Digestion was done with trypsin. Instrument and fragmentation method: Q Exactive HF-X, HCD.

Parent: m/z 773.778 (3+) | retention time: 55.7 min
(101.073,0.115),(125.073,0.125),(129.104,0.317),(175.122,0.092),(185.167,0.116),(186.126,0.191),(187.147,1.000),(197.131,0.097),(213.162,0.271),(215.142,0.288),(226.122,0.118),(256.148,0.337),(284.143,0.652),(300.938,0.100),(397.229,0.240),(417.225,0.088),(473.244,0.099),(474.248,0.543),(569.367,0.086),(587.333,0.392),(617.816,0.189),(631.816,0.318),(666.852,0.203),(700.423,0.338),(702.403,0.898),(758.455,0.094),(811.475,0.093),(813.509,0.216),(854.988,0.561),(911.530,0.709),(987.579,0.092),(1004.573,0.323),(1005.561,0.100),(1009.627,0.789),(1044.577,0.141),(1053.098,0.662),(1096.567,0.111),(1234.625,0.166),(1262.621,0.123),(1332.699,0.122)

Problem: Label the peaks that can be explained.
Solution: [(175.122, "y1"), (417.225, "y4"), (474.248, "y5"), (587.333, "y6"), (700.423, "y7"), (813.509, "y8"), (1009.627, "y10"), (569.367, "y11++"), (811.475, "y15++"), (854.988, "y16++"), (911.530, "y17++"), (1004.573, "y18++"), (1053.098, "y19++"), (702.403, "y19+++"), (215.142, "b2"), (1044.577, "y19-NH3++"), (197.131, "b2-H2O"), (187.147, "a2"), (185.167, "internal VI-CO"), (213.162, "internal VI"), (256.148, "internal PW-CO"), (284.143, "internal PW"), (397.229, "internal LPW"), (101.073, "imm. Q")]

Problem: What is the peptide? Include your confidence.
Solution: TLPWLSNNQQKPVILLGGANR
Est. probability: 99%